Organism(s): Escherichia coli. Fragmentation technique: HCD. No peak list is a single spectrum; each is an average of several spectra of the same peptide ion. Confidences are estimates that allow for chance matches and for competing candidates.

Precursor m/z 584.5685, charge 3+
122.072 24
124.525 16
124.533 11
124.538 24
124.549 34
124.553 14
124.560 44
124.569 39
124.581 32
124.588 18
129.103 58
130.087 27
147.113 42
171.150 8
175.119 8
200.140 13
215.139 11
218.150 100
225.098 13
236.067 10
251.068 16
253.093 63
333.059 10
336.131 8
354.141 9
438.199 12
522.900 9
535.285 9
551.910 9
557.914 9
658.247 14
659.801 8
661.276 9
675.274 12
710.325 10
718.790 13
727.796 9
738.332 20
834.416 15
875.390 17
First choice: DHTS[Phospho]DQLHEEFDAK
How sure: medium, 65%
Other candidates: DHT[Phospho]SDQLHEEFDAK - very low, 30%
Organism: Escherichia coli
What each peak is under the best match:
122.072 24 ?
124.525 16 ?
124.533 11 ?
124.538 24 ?
124.549 34 ?
124.553 14 ?
124.560 44 ?
124.569 39 ?
124.581 32 ?
124.588 18 ?
129.103 58 y(1)-H2O
130.087 27 y(1)-NH3
147.113 42 y(1)
171.150 8 ?
175.119 8 ?
200.140 13 y(2)-H2O
215.139 11 ?
218.150 100 y(2)
225.098 13 a(2)
236.067 10 ?
251.068 16 ?
253.093 63 b(2)
333.059 10 ?
336.131 8 b(3)-H2O
354.141 9 b(3)
438.199 12 y(7)++
522.900 9 ?
535.285 9 ?
551.910 9 p-H3PO4+++
557.914 9 ?
658.247 14 ?
659.801 8 ?
661.276 9 b(11)-H3PO4++
675.274 12 ?
710.325 10 ?
718.790 13 b(12)-H3PO4++
727.796 9 ?
738.332 20 y(6)
834.416 15 ?
875.390 17 y(7)